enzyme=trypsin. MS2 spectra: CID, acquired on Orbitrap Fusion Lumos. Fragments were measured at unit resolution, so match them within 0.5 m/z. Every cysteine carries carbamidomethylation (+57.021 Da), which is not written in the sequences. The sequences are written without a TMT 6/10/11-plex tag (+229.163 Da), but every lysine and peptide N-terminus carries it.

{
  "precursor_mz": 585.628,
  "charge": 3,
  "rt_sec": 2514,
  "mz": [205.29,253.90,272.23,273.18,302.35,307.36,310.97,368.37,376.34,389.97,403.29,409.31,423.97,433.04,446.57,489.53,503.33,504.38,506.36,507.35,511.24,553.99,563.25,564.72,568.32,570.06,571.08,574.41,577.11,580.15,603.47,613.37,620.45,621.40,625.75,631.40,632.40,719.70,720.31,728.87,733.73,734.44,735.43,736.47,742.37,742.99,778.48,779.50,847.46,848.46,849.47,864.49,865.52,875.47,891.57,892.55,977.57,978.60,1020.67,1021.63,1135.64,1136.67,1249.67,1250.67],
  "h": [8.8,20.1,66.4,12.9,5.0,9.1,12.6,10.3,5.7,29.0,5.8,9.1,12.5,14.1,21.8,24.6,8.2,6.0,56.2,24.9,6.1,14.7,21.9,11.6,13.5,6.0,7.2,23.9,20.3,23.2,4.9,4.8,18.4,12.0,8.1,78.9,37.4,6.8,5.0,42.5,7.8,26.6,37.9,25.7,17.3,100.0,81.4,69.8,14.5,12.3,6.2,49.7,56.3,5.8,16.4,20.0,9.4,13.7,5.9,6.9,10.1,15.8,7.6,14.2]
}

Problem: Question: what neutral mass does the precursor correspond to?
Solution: 1753.862 Da = 3 × (m/z − 1.00728).

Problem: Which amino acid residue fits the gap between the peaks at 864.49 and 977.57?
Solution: The step is 113.08; leucine or isoleucine (L/I) has residue mass 113.08 and matches it.

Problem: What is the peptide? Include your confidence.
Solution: DASQFIEDNPHPR 99%

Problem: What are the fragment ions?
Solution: y3²⁺ at 205.29; y4²⁺ at 253.90; y2 at 272.23; y5²⁺ at 310.97; y6²⁺ at 368.37; b5²⁺ at 389.97; y3 at 409.31; y7-H2O²⁺ at 423.97; y7²⁺ at 433.04; b6²⁺ at 446.57; y8²⁺ at 489.53; b3 at 503.33; y4 at 506.36; y4 M+1 at 507.35; y9-H2O²⁺ at 553.99; y9²⁺ at 563.25; b8²⁺ at 568.32; b4-H2O at 613.37; y5 at 620.45; b9²⁺ at 625.75; b4 at 631.40; b4 M+1 at 632.40; y6 at 735.43; b11²⁺ at 742.37; b5 at 778.48; y7-NH3 at 847.46; y7 at 864.49; b6 at 891.57; y8 at 977.57; b7 at 1020.67; b8 at 1135.64; b9 at 1249.67

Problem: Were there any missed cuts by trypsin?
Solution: No, none.

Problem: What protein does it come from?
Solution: WD repeat-containing protein 35 (WDR35, Q9P2L0), residues 685 to 697.

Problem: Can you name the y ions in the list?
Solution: y2, y3, y4, y5, y6, y7, y8 and y9.

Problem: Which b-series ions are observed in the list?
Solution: b3, b4, b5, b6, b7, b8, b9 and b11.